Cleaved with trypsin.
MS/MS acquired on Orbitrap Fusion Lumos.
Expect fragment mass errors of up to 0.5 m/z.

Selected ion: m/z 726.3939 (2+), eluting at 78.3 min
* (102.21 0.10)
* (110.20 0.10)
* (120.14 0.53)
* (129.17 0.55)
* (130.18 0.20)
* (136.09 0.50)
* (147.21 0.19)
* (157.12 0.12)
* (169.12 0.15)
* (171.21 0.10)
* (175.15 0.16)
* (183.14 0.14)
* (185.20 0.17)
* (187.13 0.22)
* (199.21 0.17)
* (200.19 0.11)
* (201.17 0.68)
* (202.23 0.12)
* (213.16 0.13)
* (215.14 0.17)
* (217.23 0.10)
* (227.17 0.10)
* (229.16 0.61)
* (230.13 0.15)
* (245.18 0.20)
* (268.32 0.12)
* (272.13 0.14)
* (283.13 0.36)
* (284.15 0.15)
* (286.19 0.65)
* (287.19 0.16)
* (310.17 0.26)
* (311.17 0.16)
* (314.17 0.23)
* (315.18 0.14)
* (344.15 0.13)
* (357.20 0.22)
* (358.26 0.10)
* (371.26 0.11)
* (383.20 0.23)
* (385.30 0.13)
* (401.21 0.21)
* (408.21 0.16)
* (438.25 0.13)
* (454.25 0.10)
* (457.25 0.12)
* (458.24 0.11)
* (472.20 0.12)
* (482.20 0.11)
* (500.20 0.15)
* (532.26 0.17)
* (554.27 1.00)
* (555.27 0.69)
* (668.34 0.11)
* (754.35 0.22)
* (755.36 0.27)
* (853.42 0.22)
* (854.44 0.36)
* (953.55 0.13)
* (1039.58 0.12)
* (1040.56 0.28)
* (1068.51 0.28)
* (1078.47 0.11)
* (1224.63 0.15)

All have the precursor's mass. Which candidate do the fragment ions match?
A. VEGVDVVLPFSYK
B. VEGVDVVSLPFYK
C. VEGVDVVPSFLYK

Choose B, VEGVDVVSLPFYK.

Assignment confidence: 99%
What each peak is:
mz,ion
120.14,Imm-F
129.17,y1-18
136.09,Imm-Y
147.21,y1
201.17,a2
229.16,b2
286.19,b3
310.17,y2
357.20,a4
385.30,b4
457.25,y3
472.20,a5
482.20,b5-18
500.20,b5
554.27,y4
754.35,y6
853.42,y7